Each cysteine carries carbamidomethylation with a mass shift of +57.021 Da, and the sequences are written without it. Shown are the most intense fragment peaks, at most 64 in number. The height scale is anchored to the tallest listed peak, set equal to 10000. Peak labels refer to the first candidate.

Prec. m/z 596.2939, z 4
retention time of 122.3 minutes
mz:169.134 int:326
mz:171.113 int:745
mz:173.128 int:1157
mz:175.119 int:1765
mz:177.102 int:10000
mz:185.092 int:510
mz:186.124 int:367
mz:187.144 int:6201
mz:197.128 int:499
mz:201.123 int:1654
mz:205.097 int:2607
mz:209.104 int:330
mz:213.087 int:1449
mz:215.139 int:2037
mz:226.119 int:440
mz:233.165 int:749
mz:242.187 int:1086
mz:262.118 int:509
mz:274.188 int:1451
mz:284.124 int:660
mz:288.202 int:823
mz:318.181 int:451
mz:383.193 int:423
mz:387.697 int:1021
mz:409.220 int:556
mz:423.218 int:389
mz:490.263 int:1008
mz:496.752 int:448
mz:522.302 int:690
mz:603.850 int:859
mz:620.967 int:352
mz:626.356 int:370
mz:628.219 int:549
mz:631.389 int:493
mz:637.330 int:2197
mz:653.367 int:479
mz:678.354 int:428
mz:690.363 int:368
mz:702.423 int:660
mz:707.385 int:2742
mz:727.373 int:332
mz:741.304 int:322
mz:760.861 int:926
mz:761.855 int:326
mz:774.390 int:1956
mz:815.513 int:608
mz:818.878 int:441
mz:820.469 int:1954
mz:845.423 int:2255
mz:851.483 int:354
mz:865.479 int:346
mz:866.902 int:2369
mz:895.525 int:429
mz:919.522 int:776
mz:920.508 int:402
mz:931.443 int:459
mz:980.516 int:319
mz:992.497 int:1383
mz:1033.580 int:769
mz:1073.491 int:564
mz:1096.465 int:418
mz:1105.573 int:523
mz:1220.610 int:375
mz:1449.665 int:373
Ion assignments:
m/z 177.102: a2
m/z 205.097: b2
m/z 866.902: y16^2
m/z 845.423: y7
m/z 637.330: y5
m/z 774.390: y6
m/z 175.119: y1
m/z 274.188: y2
m/z 213.087: int. PD
m/z 992.497: y8
m/z 242.187: int. IK
m/z 387.697: y6^2
m/z 490.263: y4
m/z 760.861: y14^2
m/z 284.124: int. PDA
m/z 1105.573: y9
m/z 185.092: int. PD-CO
m/z 262.118: b3
m/z 318.181: int. GFI
m/z 496.752: y8^2
m/z 423.218: y7^2
m/z 1220.610: y10
m/z 1449.665: y13
m/z 620.967: y17^3
m/z 209.104: int. AH
Best candidate: GFGFIKPDAGGDDLFAHFSEVR, confident
Formula: C110H156N28O32 | Explained intensity: 53% | Cleavages seen: 15 of 21 | Source protein: Cold shock-like protein CspA (cspA, Q1LB01) | Protein's organism: Cupriavidus metallidurans | Neutral mass: 2381.146 Da

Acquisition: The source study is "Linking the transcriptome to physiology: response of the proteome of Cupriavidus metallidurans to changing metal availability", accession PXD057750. Taxonomy: Cupriavidus metallidurans CH34. Recorded for this sample: medium: Tris-buffered mineral salt medium with sodium gluconate. Enzymatic digestion was performed using trypsin. Instrument and fragmentation method: Orbitrap Exploris 480, HCD.